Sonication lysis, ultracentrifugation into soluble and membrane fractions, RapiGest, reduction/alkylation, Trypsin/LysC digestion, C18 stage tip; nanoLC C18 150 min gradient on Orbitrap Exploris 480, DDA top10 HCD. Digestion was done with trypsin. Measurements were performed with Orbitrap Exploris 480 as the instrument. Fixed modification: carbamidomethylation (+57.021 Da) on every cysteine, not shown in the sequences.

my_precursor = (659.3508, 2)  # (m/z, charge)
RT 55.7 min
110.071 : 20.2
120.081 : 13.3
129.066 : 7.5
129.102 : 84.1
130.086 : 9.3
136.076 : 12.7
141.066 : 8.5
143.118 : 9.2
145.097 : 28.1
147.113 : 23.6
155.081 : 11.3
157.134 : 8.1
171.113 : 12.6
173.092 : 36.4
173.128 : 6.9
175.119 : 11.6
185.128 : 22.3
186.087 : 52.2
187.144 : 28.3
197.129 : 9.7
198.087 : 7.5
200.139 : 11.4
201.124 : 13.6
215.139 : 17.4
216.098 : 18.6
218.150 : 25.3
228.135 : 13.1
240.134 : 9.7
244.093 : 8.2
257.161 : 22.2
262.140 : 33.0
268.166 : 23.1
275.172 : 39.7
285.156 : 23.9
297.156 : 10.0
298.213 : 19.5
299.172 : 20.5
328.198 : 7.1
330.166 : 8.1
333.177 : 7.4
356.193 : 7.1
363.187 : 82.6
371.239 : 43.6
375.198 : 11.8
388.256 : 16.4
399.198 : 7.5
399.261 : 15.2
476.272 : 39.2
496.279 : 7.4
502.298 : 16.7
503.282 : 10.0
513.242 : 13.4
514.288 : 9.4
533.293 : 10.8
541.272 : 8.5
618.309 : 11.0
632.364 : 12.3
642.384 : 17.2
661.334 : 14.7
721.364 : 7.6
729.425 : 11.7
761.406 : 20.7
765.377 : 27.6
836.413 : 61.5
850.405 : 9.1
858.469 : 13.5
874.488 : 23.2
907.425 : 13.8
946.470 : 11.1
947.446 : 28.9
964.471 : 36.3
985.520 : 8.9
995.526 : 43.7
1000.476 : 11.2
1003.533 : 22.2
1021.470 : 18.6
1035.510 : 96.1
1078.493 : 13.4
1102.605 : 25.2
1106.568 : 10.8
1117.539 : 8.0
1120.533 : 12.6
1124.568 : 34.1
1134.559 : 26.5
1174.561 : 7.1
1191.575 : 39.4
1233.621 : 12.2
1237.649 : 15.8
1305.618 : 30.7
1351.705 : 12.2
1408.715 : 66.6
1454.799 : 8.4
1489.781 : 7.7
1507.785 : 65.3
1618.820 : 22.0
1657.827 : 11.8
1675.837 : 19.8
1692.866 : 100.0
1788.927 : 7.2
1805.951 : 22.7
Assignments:
  147.113 y1 +K
  218.150 y2 +A
  333.177 y3 +D
  533.293 y5 +TV
  632.364 y6 +V
  761.406 y7 +E
  874.488 y8 +L
  1003.533 y9 +E
  1102.605 y10 +V
  216.098 b2 +NT
  985.520 b9
  129.102 y1-H2O
  130.086 y1-NH3
  200.139 y2-H2O
  201.124 y2-NH3
  198.087 b2-H2O
  297.156 b3-H2O
Suggested sequence: NTVELEVTVDAK
Confidence: 90%
Mods: none
Precursor mass error: +3.6 ppm
Order taken from the database: N1-T2, T8-V9